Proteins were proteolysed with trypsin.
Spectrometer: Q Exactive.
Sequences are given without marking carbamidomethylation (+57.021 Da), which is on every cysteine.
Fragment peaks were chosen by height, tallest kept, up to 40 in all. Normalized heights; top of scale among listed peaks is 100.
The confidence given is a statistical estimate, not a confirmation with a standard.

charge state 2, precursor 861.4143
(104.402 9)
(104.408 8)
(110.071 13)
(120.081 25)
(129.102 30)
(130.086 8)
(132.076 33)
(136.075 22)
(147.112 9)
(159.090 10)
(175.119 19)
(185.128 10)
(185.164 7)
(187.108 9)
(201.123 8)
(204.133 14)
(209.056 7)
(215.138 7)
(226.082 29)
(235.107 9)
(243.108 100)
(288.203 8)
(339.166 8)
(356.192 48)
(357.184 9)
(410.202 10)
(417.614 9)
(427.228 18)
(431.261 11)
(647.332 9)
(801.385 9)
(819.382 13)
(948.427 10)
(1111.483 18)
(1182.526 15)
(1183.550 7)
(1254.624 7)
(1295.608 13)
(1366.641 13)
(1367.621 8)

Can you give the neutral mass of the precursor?
Computed: 1720.814 Da. Method: (m/z − 1.00728) × 2.

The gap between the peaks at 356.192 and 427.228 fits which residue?
They sit 71.036 apart, and that matches alanine (A) (residue mass 71.037).

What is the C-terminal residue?
Lysine (K).

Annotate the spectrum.
y1 = 147.112, y2 = 204.133, y4 = 431.261, y6 = 647.332, y8 = 819.382, y9 = 948.427, y10 = 1111.483, y11 = 1182.526, y12 = 1295.608, y13 = 1366.641, b2 = 243.108, b3 = 356.192, b4 = 427.228, y1-H2O = 129.102, y1-NH3 = 130.086, y2-NH3 = 187.108, b2-NH3 = 226.082, b3-NH3 = 339.166, internal-LA = 185.128, internal-AY = 235.107, imm Y = 136.075

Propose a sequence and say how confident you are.
1. NQLALAYEGDSENLGK, 90%

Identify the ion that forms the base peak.
That's b2 at m/z 243.108, in other words the first 2 residues (NQ), charge 1+.

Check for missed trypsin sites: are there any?
None were missed.

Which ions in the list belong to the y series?
y1, y2, y4, y6, y8, y9, y10, y11, y12 and y13.

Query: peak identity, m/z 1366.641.
m/z 1366.641 is due to y13, that is, the last 13 residues (ALAYEGDSENLGK), charge 1+.